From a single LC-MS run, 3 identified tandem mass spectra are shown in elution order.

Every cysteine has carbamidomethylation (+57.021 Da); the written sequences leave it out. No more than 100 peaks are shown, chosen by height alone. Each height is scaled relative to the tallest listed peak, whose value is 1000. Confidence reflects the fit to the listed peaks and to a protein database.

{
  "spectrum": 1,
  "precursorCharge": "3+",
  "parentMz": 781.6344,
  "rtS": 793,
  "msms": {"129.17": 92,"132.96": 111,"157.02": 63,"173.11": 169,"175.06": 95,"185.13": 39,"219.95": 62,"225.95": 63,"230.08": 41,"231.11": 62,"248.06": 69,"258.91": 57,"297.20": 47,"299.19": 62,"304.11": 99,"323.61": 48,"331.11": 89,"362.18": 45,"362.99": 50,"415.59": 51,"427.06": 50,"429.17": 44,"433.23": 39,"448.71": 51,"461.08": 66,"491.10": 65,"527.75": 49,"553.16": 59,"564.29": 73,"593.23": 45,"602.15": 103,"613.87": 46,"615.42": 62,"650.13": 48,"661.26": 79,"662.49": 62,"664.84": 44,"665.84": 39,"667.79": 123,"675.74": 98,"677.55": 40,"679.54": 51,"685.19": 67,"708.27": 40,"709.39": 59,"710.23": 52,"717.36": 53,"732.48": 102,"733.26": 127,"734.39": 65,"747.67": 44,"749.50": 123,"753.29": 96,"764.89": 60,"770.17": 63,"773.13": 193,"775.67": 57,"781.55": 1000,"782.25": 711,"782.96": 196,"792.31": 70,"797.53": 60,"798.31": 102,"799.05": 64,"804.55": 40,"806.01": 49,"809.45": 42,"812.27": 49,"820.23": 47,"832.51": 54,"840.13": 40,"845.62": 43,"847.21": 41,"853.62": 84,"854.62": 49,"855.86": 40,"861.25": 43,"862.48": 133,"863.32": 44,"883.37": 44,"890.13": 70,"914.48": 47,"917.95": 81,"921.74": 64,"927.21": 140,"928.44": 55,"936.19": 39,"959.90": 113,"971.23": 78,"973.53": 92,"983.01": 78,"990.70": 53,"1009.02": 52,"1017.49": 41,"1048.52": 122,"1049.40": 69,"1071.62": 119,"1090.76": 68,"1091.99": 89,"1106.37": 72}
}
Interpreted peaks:
mz,ion
927.21,y15(2+)
862.48,y14(2+)
733.26,y12(2+)
1048.52,y17(2+)
132.96,a1
602.15,b5-H2O or y10-H2O(2+)
798.31,y13(2+)
304.11,y2
675.74,y11(2+)
175.06,y1
1091.99,y18(2+)
661.26,y5
1106.37,y9
792.31,y6
248.06,b2
491.10,b4
157.02,y1-H2O
219.95,a2
775.67,prec-H2O(3+)
362.99,b3
861.25,b7-NH3
230.08,b2-H2O
433.23,y3
Peptide: CSDQEEEDEDGEKMEVEER, probability 99%

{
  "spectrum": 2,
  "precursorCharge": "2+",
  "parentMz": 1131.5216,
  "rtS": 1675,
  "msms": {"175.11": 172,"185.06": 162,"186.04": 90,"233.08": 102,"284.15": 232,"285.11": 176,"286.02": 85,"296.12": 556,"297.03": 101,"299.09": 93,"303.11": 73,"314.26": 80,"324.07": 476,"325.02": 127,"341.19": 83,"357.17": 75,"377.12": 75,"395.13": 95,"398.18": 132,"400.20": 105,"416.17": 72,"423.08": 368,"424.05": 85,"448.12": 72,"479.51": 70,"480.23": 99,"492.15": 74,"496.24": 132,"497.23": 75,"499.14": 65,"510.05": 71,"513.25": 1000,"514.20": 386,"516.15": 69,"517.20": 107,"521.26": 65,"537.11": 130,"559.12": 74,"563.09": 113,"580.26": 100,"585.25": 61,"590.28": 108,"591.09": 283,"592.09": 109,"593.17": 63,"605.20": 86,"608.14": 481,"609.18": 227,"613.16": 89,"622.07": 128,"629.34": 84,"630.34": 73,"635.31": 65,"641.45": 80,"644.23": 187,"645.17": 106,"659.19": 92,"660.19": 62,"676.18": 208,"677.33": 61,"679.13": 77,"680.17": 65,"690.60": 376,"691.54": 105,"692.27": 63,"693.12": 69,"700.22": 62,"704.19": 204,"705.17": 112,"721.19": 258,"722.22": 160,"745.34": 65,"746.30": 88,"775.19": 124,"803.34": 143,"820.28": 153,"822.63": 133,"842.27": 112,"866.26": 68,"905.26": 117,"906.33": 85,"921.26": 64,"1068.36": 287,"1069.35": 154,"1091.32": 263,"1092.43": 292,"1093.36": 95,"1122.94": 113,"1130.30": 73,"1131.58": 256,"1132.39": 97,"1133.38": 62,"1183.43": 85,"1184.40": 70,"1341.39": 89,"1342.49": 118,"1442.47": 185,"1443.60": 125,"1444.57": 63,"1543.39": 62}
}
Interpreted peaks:
mz,ion
513.25,y4
296.12,a2
608.14,b5
324.07,b2
514.20,y4 M+1
423.08,b3
1068.36,y8
591.09,b5-NH3
721.19,b6
609.18,b5 M+1
704.19,b6-NH3
644.23,y5
1442.47,y12
175.11,y1
1069.35,y8 M+1
820.28,b7
803.34,b7-NH3
398.18,y3-H2O
496.24,y4-NH3
537.11,b4
1443.60,y12 M+1
905.26,y7
705.17,b6-NH3 M+1
592.09,b5-NH3 M+1
395.13,a3
1341.39,y11
906.33,y7 M+1
424.05,b3 M+1
1183.43,y9
303.11,y2
416.17,y3
1184.40,y9 M+1
693.12,a6
745.34,y6
921.26,b8
Peptide: CYVNALVTGTDYCTMPLQR, probability 99%
Organism: Drosophila melanogaster

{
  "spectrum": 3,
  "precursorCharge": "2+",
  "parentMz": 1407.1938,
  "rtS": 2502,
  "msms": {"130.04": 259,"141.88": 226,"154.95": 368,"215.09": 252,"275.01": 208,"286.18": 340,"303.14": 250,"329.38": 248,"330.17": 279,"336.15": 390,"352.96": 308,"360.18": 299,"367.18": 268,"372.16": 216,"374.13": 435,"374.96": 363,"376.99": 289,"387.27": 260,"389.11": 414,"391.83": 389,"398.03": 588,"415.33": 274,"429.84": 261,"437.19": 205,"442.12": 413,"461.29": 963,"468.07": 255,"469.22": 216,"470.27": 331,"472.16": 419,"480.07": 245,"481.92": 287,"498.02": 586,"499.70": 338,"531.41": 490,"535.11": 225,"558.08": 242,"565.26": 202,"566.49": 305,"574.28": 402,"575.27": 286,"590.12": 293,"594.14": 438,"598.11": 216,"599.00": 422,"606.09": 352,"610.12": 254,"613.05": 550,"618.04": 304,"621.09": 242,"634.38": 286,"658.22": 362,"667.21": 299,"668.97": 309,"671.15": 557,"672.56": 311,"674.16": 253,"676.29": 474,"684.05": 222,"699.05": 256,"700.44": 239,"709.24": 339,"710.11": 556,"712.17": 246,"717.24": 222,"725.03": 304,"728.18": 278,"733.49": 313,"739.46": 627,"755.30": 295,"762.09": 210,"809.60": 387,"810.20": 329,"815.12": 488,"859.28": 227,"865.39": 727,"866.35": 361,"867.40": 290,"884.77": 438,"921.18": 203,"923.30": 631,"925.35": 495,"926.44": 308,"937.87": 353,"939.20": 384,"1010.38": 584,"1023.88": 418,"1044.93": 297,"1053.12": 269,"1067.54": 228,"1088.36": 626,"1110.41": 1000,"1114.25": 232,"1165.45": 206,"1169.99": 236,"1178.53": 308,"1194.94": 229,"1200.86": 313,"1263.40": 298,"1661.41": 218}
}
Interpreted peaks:
mz,ion
1110.41,y11
461.29,y4
865.39,y8
1088.36,b10
671.15,y6
374.13,y3
574.28,y5
866.35,y8 M+1
728.18,b7
415.33,b4
303.14,y2
700.44,a7
Peptide: EGLDTIVTQMLNQMETSGPPPLSAQR, probability 90%
Organism: Drosophila melanogaster

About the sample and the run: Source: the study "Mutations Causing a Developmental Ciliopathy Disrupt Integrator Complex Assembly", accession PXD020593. The study's record names Drosophila melanogaster and Homo sapiens. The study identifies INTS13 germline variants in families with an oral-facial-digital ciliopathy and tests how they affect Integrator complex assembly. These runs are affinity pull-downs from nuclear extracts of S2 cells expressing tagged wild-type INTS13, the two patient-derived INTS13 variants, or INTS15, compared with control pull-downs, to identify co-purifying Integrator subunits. Sample conditions: strain: S2. Digestion enzyme: trypsin. Analysis was carried out on Orbitrap Fusion. Fragment tolerance: 0.5 m/z.